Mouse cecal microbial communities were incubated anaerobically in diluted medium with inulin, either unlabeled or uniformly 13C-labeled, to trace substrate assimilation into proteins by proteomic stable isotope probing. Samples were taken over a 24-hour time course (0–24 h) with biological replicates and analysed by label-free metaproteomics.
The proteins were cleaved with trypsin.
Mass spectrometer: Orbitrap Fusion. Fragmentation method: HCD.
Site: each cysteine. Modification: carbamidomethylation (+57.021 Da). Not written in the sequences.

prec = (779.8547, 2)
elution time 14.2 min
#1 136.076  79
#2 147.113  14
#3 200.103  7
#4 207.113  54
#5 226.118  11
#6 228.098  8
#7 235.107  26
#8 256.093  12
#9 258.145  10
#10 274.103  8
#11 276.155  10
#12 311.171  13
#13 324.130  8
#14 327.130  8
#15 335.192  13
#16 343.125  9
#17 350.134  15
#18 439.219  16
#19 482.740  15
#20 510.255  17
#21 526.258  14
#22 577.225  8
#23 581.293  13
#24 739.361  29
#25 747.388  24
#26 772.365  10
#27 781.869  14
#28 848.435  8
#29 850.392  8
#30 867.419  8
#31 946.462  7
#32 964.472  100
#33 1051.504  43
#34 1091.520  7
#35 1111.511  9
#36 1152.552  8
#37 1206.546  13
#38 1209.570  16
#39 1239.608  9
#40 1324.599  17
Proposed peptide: YADGTSPQGTAAYEK 0.99
Modified residues: none
Elemental formula: C67H99N17O26
Bonds covered: 12 of 14
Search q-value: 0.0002
Order taken from the database: Y1-A2, G9-T10
Assignments:
#1 136.076  79 immonium Y
#2 147.113  14 y1
#3 200.103  7 ?
#4 207.113  54 a2
#5 226.118  11 int PQ
#6 228.098  8 ?
#7 235.107  26 b2
#8 256.093  12 int DGT-H2O
#9 258.145  10 y2-H2O
#10 274.103  8 int DGT
#11 276.155  10 y2
#12 311.171  13 ?
#13 324.130  8 ?
#14 327.130  8 ?
#15 335.192  13 ?
#16 343.125  9 ?
#17 350.134  15 b3
#18 439.219  16 y3
#19 482.740  15 y9²⁺
#20 510.255  17 y4
#21 526.258  14 y10²⁺
#22 577.225  8 b6-H2O
#23 581.293  13 y5
#24 739.361  29 y7
#25 747.388  24 ?
#26 772.365  10 ?
#27 781.869  14 ?
#28 848.435  8 ?
#29 850.392  8 y8-NH3
#30 867.419  8 y8
#31 946.462  7 y9-H2O
#32 964.472  100 y9
#33 1051.504  43 y10
#34 1091.520  7 ?
#35 1111.511  9 ?
#36 1152.552  8 y11
#37 1206.546  13 ?
#38 1209.570  16 y12
#39 1239.608  9 ?
#40 1324.599  17 y13